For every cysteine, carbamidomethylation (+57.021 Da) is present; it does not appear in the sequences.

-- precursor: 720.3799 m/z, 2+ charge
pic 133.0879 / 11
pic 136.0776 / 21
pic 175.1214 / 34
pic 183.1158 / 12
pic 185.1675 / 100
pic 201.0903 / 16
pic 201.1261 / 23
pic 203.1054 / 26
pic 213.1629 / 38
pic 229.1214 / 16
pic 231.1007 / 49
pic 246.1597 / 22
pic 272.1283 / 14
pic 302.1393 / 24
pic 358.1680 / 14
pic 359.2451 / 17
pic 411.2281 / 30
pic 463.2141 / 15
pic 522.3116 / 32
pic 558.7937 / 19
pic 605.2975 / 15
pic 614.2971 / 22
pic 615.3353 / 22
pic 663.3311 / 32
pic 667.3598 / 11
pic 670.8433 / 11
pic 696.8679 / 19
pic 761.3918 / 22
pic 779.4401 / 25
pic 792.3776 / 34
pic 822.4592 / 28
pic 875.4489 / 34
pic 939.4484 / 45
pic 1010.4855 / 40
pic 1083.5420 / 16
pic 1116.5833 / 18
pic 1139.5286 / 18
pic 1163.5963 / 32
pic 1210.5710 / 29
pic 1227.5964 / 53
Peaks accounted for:
m/z 175.1214: y1
m/z 246.1597: y2
m/z 359.2451: y3
m/z 522.3116: y4
m/z 822.4592: y7
m/z 1083.5420: y10
m/z 1227.5964: y12
m/z 614.2971: y12²⁺
m/z 670.8433: y13²⁺
m/z 213.1629: b2
m/z 1163.5963: y12-CH4SO
m/z 1210.5710: y12-NH3
m/z 605.2975: y12-H2O²⁺
m/z 185.1675: a2
m/z 136.0776: Y immonium
Top hit: VIGSGGM[Oxidation]SNVYLAR [0.99]
Calculated monoisotopic mass: 1438.7238 Da
Explained intensity: 44%
Cleavages seen: 8 of 13
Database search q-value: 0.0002
Neutral mass: 1438.745 Da
Apparently also in the isolation window: TEAEAFETVCQR (2+), giving b2 231.1007, b3 302.1393, y3 463.2141, y5 663.3311, y6 792.3776, y7 939.4484, y8 1010.4855, y9 1139.5286

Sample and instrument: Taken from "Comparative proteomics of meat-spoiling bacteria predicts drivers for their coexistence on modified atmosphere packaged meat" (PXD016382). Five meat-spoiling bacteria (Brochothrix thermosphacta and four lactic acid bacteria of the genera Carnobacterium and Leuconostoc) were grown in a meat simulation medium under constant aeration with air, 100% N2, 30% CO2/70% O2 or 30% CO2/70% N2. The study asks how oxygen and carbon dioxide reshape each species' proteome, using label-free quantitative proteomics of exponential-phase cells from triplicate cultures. Recorded for this sample: material: bacterial cells; medium: meat simulation medium; time: exponential growth phase. Protease for the digest: trypsin. Run on Q Exactive HF-X, fragmented with HCD.